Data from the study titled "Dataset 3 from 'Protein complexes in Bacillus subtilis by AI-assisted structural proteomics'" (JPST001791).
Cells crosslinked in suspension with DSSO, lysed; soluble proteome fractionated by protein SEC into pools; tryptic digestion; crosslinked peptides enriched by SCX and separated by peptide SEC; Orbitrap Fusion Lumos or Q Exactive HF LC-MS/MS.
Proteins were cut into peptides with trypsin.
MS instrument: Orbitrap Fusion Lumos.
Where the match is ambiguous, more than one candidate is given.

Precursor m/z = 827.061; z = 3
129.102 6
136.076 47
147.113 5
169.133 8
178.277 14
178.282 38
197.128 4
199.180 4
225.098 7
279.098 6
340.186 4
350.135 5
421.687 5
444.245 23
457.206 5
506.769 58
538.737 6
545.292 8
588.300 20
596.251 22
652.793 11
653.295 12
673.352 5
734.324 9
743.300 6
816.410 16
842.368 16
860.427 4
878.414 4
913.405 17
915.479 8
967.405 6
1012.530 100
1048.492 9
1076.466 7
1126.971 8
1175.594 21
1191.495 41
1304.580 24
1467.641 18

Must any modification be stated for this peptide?
No, none to report.

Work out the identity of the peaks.
147.11	y1
444.25	y4
545.29	y5
673.35	y6
915.48	y8
1012.53	y9
506.77	y9^2
1175.59	y10
588.30	y10^2
225.10	b2
743.30	b6
842.37	b7
421.69	b7^2
913.41	b8
457.21	b8^2
1076.47	b9
538.74	b9^2
1191.50	b10
596.25	b10^2
1304.58	b11
652.79	b11^2
1467.64	b12
734.32	b12^2
129.10	y1-H2O
860.43	y15-NH3^2
279.10	int. YD
340.19	int. PIE
350.14	int. AYD
136.08	immonium Y
653.30	b11^2+i

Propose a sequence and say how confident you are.
SHPYEEVAYDIYPIEQTPAEK, very high

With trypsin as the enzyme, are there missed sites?
No, none.

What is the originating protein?
GTP cyclohydrolase 1 type 2 homolog (B4122_2413, A0AAP1E262), residues 223 to 243 (not unique: other genes encoding it, 1).